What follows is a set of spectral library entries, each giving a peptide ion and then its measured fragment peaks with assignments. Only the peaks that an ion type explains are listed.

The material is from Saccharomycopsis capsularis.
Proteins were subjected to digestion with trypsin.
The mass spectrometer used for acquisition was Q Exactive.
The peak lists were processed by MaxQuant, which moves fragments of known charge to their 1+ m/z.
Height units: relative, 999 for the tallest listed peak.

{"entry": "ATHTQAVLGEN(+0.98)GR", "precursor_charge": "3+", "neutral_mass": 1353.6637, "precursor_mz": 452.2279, "mass": [101.07, 102.05, 110.07, 158.09, 175.12, 232.14, 310.15, 347.17, 403.21, 411.20, 533.23, 539.25, 610.29, 646.31, 681.36, 691.36, 709.36], "h": [69, 170, 362, 133, 300, 999, 84, 327, 65, 61, 714, 184, 384, 438, 137, 370, 65], "label": ["Q immonium", "E immonium", "H immonium", "y1-NH3+", "y1+", "y2+", "b3+", "y3+", "b8-NH3++", "b4+", "y5+", "b5+", "b6+", "y6+", "a7+", "b7-H2O+", "b7+"]}
Confidence in the match: confident, 99%

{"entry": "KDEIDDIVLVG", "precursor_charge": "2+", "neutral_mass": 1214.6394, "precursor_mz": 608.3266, "mass": [157.10, 175.11, 185.16, 201.12, 213.16, 229.12, 244.13, 245.08, 328.19, 344.15, 358.16, 373.17, 443.21, 473.19, 486.25, 601.28, 698.30, 716.31, 811.37, 829.39, 910.44, 928.46, 1041.54], "h": [29, 647, 283, 122, 253, 90, 88, 52, 32, 77, 54, 37, 36, 39, 48, 57, 44, 350, 96, 940, 63, 999, 318], "label": ["y2-H2O+", "y2+", "internal-IV-CO", "internal-ID-CO", "internal-IV", "internal-ID", "b2+", "internal-DE", "internal-DIV", "internal-IDD", "internal-DEI", "b3+", "internal-DDIV", "internal-DEID", "b4+", "b5+", "b6-H2O+", "b6+", "b7-H2O+", "b7+", "b8-H2O+", "b8+", "b9+"]}
Confidence in the match: confident, 99%

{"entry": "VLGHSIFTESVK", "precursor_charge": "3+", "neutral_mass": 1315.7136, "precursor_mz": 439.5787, "mass": [102.05, 110.07, 120.08, 129.10, 130.09, 147.11, 167.09, 185.16, 195.09, 213.16, 221.13, 225.10, 246.18, 249.12, 264.11, 282.12, 308.17, 333.21, 395.20, 462.25, 563.30, 710.37, 910.48, 1029.53, 1047.54, 1086.55, 1104.56, 1199.64, 1217.65], "h": [23, 335, 999, 209, 170, 269, 103, 201, 243, 28, 22, 47, 44, 28, 62, 60, 71, 106, 41, 57, 113, 123, 183, 69, 113, 55, 60, 41, 59], "label": ["E immonium", "H immonium", "F immonium", "y1-H2O+", "y1-NH3+", "y1+", "internal-GH-CO", "a2+", "internal-GH", "b2+", "internal-FT-CO", "internal-HS", "y2+", "internal-FT", "internal-GHS-H2O", "internal-GHS", "internal-LGH", "y3+", "internal-LGHS", "y4+", "y5+", "y6+", "y8+", "y9-H2O+", "y9+", "y10-H2O+", "y10+", "y11-H2O+", "y11+"]}
Confidence in the match: confident, 99%